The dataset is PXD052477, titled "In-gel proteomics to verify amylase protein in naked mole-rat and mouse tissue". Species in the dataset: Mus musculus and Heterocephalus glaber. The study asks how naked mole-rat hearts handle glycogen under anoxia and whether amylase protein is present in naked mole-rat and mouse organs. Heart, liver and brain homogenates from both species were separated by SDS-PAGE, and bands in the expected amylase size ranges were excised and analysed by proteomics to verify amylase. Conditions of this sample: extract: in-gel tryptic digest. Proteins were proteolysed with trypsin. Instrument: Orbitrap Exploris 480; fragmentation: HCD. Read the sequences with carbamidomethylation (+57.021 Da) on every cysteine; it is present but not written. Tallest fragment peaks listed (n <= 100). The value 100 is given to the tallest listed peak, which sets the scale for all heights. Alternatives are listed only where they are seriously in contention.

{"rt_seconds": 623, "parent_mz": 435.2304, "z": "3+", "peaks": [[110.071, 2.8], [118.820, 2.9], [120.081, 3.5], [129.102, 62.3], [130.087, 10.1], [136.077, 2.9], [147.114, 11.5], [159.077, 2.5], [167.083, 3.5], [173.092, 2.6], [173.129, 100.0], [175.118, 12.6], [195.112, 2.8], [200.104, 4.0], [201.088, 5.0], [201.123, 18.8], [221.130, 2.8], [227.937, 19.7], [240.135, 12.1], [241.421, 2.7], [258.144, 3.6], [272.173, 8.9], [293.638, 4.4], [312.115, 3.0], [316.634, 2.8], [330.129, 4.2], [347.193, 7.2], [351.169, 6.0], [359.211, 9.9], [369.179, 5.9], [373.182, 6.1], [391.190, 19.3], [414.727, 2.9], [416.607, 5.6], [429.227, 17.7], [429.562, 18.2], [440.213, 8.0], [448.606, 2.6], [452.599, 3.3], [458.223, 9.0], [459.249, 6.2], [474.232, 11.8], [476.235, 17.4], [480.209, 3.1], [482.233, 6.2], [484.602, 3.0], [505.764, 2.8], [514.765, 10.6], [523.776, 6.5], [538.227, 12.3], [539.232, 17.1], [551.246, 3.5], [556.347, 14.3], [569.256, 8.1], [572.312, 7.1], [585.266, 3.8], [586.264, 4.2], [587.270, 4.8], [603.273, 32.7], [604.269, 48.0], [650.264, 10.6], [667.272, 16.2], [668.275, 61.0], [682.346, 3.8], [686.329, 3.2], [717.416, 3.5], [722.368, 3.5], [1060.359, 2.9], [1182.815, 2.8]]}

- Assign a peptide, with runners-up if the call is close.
  EKEAELKEAEK 99%

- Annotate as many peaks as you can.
  y1: 147.114
y3: 347.193
y4: 476.235
y6: 717.416
y6^2: 359.211
y8^2: 459.249
y9^2: 523.776
b2: 258.144
b4: 458.223
b5: 587.270
b7^2: 414.727
b9^2: 514.765
y1-18: 129.102
y1-17: 130.087
b2-18: 240.135
b3-18: 369.179
b4-18: 440.213
b5-18: 569.256
b6-18: 682.346
b9-18^2: 505.764
precursor-18^3: 429.227
precursor-17^3: 429.562
internal-EAE: 330.129